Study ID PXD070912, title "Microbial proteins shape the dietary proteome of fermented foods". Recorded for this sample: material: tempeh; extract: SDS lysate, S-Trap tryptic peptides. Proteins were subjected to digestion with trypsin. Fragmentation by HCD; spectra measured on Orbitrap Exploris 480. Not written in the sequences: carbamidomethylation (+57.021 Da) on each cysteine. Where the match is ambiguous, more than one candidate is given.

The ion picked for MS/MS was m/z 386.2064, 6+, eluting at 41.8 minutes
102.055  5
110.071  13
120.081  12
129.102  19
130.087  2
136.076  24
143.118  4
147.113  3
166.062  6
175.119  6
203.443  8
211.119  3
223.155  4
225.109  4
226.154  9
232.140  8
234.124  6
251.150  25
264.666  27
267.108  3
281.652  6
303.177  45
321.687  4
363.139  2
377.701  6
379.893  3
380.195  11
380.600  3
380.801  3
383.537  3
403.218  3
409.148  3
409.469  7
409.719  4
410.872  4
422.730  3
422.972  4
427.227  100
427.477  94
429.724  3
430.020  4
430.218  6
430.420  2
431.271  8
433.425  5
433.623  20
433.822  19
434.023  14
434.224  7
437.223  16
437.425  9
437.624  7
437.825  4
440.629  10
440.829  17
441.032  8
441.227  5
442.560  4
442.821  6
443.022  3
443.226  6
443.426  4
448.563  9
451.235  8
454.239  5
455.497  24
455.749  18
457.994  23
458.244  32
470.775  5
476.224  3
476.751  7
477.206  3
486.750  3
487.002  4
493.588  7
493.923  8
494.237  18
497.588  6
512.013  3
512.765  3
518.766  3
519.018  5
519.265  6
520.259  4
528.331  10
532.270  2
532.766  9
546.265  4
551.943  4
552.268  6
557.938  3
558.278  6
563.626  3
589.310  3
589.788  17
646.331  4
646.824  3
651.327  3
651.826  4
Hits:
#1 LHENIARPSRADFYNPKAGR, near certain
PTMs: none | Formula: C101H158N34O29 | Calculated monoisotopic mass: 2311.1934 Da | Matched intensity: 25% | Bond coverage: 12 of 19 | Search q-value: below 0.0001
Peaks accounted for:
* 102.055 = imm. E
* 110.071 = imm. H
* 120.081 = imm. F
* 136.076 = imm. Y
* 175.119 = y1+
* 223.155 = a2+
* 232.140 = y2+
* 251.150 = b2+
* 264.666 = y5++
* 303.177 = y3+
* 321.687 = y6++
* 380.195 = b3+
* 403.218 = y7++
* 431.271 = y4+
* 454.239 = b12+++
* 476.224 = b4-H2O+
* 476.751 = y8++
* 477.206 = b4-NH3+
* 493.588 = y13+++
* 493.923 = y13+++ M+1
* 494.237 = b4+
* 589.310 = b5-H2O+